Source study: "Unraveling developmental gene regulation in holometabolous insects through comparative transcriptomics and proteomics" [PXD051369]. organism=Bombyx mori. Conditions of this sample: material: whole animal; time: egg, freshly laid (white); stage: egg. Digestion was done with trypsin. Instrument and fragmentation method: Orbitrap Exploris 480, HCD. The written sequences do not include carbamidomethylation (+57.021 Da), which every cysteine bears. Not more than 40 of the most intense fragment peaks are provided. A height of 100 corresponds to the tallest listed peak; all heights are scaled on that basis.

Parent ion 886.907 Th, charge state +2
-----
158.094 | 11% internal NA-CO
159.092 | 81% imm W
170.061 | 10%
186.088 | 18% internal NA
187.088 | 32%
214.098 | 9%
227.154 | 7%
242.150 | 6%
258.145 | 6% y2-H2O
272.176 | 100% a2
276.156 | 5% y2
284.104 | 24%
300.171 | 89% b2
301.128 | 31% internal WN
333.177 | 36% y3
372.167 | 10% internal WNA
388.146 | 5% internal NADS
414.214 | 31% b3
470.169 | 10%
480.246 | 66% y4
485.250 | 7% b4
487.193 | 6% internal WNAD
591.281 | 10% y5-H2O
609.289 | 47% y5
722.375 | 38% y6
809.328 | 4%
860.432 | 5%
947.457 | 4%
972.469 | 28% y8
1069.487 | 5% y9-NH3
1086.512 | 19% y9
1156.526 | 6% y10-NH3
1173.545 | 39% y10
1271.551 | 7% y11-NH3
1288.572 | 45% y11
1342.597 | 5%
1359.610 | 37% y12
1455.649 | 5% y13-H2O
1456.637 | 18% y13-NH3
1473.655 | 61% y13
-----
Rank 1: IWNADSNSYLEFGEK
Assignment confidence: very high, 99%
Other possibilities: nothing close
PTMs: none | Bond coverage: 11 of 14 | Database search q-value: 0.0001 | From protein: 30K protein 24 (101735775, H9B457) | Protein's organism: Bombyx mori | Precursor neutral mass: 1771.799 Da | Stretches of unproven order: I1-W2, S8-Y9, E14-K15